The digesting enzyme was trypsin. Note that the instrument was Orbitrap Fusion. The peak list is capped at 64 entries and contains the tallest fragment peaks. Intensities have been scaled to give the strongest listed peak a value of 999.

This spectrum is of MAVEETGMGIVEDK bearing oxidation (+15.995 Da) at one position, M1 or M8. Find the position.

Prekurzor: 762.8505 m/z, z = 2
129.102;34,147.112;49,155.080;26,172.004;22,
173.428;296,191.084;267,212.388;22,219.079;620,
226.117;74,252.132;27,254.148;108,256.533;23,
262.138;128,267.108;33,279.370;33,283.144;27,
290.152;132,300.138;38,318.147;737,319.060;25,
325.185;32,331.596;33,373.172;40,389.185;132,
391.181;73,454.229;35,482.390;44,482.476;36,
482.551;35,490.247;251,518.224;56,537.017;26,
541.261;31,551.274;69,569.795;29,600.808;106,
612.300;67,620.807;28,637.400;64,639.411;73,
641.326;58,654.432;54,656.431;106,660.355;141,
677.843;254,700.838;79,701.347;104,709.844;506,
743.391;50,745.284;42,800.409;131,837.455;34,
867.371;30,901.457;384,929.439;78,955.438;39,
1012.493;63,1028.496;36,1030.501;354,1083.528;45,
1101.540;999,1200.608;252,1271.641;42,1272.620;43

M[Oxidation]AVEETGMGIVEDK, with M1 as the site. Fits M1, not M8: b2 at 219.079 and b3 at 318.147.

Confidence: secure
Fragment annotation:
129.10 → y1-H2O
147.11 → y1
155.08 → b2-CH4SO
191.08 → a2
219.08 → b2
254.15 → b3-CH4SO
262.14 → y2
290.15 → a3
300.14 → b3-H2O
318.15 → b3
373.17 → y3-H2O
391.18 → y3
490.25 → y4
660.36 → y6